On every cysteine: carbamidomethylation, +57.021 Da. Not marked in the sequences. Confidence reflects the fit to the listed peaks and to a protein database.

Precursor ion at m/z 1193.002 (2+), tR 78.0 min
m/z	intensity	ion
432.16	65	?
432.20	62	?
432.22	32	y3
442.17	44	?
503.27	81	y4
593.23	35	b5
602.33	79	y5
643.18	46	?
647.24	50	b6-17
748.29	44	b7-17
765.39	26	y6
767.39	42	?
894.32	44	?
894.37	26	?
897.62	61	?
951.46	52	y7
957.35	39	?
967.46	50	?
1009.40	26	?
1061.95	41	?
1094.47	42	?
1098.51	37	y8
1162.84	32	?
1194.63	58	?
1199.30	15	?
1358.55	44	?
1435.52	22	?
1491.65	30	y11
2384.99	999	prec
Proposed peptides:
#1 AENDYATEDFMM[Oxidation]WYVAEQR, 0.85
Chemical formula: C104H145N25O36S2
Monoisotopic mass: 2383.9725 Da
Intensity explained: 66%
Bonds covered: 8 of 18
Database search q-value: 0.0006
Source protein: Ferritin (SAMN05444388_109126, A0A1M5S586)
Residues: 119-137
Observed mass: 2383.989 Da
Residues the ladder does not order: A1-Y5, A6-E8, D9-M11, E17-R19

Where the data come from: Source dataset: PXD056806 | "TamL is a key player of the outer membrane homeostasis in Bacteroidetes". organism=Flavobacterium johnsoniae. Sample conditions: medium: CYE medium. Protein cleavage by trypsin. Instrument = timsTOF Pro.